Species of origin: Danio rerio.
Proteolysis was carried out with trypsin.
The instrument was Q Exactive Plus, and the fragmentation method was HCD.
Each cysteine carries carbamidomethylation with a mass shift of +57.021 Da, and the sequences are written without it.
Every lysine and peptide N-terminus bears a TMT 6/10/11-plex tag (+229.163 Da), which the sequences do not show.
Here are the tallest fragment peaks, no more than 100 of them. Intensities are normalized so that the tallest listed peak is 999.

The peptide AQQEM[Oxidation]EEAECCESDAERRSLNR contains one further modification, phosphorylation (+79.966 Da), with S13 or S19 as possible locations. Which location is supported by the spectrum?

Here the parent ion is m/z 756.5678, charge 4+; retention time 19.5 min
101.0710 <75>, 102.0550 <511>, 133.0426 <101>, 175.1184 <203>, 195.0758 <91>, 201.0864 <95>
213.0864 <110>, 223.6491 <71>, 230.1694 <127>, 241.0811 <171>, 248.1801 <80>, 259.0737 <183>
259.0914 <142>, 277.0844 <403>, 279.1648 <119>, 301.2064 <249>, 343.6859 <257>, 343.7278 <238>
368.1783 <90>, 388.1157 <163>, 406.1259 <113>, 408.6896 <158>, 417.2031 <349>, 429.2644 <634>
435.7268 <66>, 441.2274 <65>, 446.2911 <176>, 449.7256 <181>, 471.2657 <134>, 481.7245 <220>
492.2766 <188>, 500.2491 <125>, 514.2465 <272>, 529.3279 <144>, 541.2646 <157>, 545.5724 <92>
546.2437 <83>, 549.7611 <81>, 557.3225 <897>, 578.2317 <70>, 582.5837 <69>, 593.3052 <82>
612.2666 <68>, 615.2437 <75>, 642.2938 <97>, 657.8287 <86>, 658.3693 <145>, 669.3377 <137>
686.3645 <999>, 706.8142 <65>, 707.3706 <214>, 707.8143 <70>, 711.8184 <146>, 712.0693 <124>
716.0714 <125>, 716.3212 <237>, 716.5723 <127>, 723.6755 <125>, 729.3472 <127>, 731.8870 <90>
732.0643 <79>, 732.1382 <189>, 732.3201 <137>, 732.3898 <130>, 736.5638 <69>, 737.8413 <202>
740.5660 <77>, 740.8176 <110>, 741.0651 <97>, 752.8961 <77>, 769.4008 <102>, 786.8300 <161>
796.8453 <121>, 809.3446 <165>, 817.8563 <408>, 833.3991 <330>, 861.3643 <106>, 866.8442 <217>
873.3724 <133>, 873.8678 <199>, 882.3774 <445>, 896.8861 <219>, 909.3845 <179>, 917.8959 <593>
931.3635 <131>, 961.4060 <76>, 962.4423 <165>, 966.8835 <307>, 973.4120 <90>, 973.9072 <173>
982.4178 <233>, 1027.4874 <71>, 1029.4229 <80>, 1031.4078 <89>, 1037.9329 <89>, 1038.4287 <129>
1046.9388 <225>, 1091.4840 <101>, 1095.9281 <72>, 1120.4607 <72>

Evidence: y6^2 at 441.2274 and y8^2 at 541.2646. Fits S19. Does not fit S13. The modification is located at S19, i.e. AQQEM[Oxidation]EEAECCESDAERRS[Phospho]LNR.

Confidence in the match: near certain
Labelled peaks: imm Q (101.07), imm E (102.06), imm C(cam) (133.04), y1 (175.12), internal-EA (201.09), cleaved tag (230.17), internal-EE-18 (241.08), internal-EM[Oxidation]-18 (259.07), internal-EE (259.09), internal-EM[Oxidation] (277.08), b1 (301.21), internal-EM[Oxidation]E-18 (388.12), internal-EM[Oxidation]E (406.13), b2 (429.26), y6^2 (441.23), y4-98 (471.27), y8-98^2 (492.28), a3 (529.33), y8^2 (541.26), b3 (557.32), y13^3 (578.23), y10-98^2 (593.31), y10^2 (642.29), y11-98^2 (657.83), a4 (658.37), b4-17 (669.34), b4 (686.36), y11^2 (706.81), parent-98^4 (732.06), parent-98^4 iso1 (732.32), y12-98^2 (737.84), parent-64^4 (740.57), parent-64^4 iso1 (740.82), parent-64^4 iso2 (741.07), b5-64 (769.40), y12^2 (786.83), y13-98^2 (817.86), b5 (833.40), y13^2 (866.84), y14-98^2 (882.38), y15-98^2 (917.90), y14^2 (931.36), b6 (962.44), y15^2 (966.88), y16-98^2 (982.42), b7-64 (1027.49), y16^2 (1031.41), y17-98^2 (1046.94), b7 (1091.48), y17^2 (1095.93), y18-98^2 (1120.46)